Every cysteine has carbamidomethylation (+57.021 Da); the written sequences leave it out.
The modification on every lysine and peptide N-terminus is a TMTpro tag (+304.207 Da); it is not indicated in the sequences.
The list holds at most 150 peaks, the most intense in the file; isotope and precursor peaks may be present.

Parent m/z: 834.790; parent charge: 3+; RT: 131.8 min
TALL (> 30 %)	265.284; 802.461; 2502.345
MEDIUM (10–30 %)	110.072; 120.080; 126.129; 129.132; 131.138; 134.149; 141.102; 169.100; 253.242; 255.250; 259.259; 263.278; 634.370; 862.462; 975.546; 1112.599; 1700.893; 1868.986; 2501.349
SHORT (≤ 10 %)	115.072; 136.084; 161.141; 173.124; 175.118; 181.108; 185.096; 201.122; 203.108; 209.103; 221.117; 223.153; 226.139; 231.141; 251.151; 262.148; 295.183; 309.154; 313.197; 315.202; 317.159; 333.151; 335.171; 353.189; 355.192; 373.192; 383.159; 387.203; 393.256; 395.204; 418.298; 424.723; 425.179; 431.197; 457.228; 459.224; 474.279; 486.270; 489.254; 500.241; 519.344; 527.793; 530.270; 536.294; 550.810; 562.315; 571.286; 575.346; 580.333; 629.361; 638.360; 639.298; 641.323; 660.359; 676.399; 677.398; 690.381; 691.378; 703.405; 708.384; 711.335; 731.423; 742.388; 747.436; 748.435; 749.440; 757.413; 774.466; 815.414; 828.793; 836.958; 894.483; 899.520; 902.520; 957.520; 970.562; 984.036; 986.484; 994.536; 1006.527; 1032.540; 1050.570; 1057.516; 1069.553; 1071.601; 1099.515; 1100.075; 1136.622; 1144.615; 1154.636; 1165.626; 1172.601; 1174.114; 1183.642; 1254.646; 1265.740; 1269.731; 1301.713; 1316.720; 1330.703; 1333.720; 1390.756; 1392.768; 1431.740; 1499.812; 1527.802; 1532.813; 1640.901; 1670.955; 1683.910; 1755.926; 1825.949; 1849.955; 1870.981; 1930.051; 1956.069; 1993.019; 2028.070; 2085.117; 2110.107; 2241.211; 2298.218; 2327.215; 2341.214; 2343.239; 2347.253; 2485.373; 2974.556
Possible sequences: {"LTDPAPATTFAHLDATTVLSR": "confident"}
PTMs: only the fixed ones
Molecular formula: C105[13C]7H181N27[15N]2O35
Calculated monoisotopic mass: 2501.3450 Da
Share of listed intensity explained: 56%
Observed mass: 2501.348 Da
Cleavage: one end was not made by the enzyme
Ions assigned: 110.07 -> imm(H); 120.08 -> imm(F); 126.13 -> tag reporter; 129.13 -> tag reporter; 131.14 -> tag reporter; 134.15 -> tag reporter; 175.12 -> y1; 262.15 -> y2; 418.30 -> b1; 519.34 -> b2; 575.35 -> y5; 634.37 -> b3; 676.40 -> y6; 677.40 -> y6 iso1; 731.42 -> b4; 747.44 -> y7; 748.44 -> y7 iso1; 774.47 -> a5; 802.46 -> b5; 828.79 -> prec-H2O^3; 862.46 -> y8; 899.52 -> b6; 957.52 -> y9-H2O; 970.56 -> b7; 975.55 -> y9; 1071.60 -> b8; 1112.60 -> y10; 1154.64 -> b9-H2O; 1165.63 -> y11-H2O; 1183.64 -> y11; 1301.71 -> b10-H2O; 1330.70 -> y12; 1390.76 -> b11; 1431.74 -> y13; 1499.81 -> a12; 1527.80 -> b12; 1532.81 -> y14; 1640.90 -> b13; 1700.89 -> y16; 1755.93 -> b14; 1868.99 -> y18; 2110.11 -> b18-H2O; 2241.21 -> b19; 2502.35 -> prec

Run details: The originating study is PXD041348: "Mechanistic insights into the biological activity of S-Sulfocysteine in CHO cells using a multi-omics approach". Source species: Cricetulus griseus. Sample conditions: run type: fraction series; strain: CHO-K1 GS; material: cells; extract: tryptic peptides, high pH reversed-phase fraction; fraction: fraction 3. The peptides come from proteins digested with trypsin. MS used: timsTOF Pro.